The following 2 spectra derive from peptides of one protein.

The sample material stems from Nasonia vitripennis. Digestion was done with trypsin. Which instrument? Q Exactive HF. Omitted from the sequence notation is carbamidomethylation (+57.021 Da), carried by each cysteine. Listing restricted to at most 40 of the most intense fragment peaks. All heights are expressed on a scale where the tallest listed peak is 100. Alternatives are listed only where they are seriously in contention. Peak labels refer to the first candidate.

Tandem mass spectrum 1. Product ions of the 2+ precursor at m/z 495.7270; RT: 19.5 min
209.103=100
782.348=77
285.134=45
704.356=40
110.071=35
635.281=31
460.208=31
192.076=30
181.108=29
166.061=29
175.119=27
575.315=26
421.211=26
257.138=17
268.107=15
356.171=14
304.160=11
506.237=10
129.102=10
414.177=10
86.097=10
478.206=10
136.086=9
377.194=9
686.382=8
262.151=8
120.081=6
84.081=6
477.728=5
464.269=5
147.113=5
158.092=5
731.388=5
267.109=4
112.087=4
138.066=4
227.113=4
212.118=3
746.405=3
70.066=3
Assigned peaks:
- 175.119: y1
- 377.194: y3
- 506.237: y4
- 635.281: y5
- 782.348: y6
- 460.208: y7^2
- 209.103: b2
- 356.171: b3
- 158.092: y1-NH3
- 181.108: a2
- 257.138: int HF-CO
- 285.134: int HF
- 414.177: int HFE
- 110.071: imm H
- 112.087: imm R-NH3
- 120.081: imm F
Likeliest peptide: AHFEEAMR (confidence 0.99)

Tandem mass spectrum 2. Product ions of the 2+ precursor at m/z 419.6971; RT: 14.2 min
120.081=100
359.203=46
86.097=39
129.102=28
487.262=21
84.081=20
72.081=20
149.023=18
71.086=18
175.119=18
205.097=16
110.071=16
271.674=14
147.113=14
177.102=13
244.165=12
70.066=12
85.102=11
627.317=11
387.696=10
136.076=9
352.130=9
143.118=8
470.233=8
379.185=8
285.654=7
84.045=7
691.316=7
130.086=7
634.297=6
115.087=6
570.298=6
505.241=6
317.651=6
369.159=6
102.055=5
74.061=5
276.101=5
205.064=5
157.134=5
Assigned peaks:
- 175.119: y1
- 359.203: y3
- 487.262: y4
- 634.297: y5
- 317.651: y5^2
- 691.316: y6
- 205.097: b2
- 352.130: b3
- 470.233: y4-NH3
- 570.298: y5-CH4SO
- 285.654: y5-CH4SO^2
- 627.317: y6-CH4SO
- 177.102: a2
- 387.696: prec-CH4SO^2
- 205.064: int GM[Oxidation]
- 276.101: int M[Oxidation]Q
- 70.066: imm P
- 84.045: imm Q-NH3
- 120.081: imm F
Likeliest peptide: FGM[Oxidation]QPSR (confidence 0.99)

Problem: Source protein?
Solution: vesicle-fusing ATPase (A0A7M7G6V3).

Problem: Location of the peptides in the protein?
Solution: FGMQPSR (504-510), AHFEEAMR (733-740).

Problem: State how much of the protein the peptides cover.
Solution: The peptides cover 15 of the 801 residues, i.e. 2%.